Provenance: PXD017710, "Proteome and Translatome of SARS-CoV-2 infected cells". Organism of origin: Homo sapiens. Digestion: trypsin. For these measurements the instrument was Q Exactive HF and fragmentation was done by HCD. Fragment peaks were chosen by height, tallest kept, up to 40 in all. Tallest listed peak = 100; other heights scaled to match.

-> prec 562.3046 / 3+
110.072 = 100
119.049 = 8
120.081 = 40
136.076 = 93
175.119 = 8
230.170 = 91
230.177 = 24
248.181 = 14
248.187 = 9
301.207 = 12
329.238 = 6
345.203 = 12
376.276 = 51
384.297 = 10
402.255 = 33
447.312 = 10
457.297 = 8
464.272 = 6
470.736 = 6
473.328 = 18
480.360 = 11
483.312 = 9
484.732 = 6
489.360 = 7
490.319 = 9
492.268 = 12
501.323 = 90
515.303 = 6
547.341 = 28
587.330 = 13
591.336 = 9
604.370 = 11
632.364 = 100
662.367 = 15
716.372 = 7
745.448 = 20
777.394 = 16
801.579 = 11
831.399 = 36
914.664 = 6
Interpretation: [TMT6plex]-ATVMLYDDGNK[TMT6plex]
Confidence: high, 99%
Could also be: nothing close
Chemical formula: C68[13C]8H123N15[15N]2O23S
Monoisotopic mass: 1683.8908 Da
Intensity explained: 61%
Bonds covered: 10 of 10
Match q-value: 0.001
Protein: Vasodilator-stimulated phosphoprotein (VASP, P50552)
Organism: Homo sapiens
Measured neutral mass: 1683.892 Da
Peak assignments: {"376.28": "y(1)", "490.32": "y(2)", "547.34": "y(3)", "662.37": "y(4)", "777.39": "y(5)", "470.74": "y(6)++", "301.21": "b(1)", "402.26": "b(2)", "501.32": "b(3)", "632.36": "b(4)", "745.45": "b(5)", "483.31": "b(3)-H2O", "473.33": "a(3)", "604.37": "a(4)", "136.08": "Y immonium", "230.17": "intact tag"}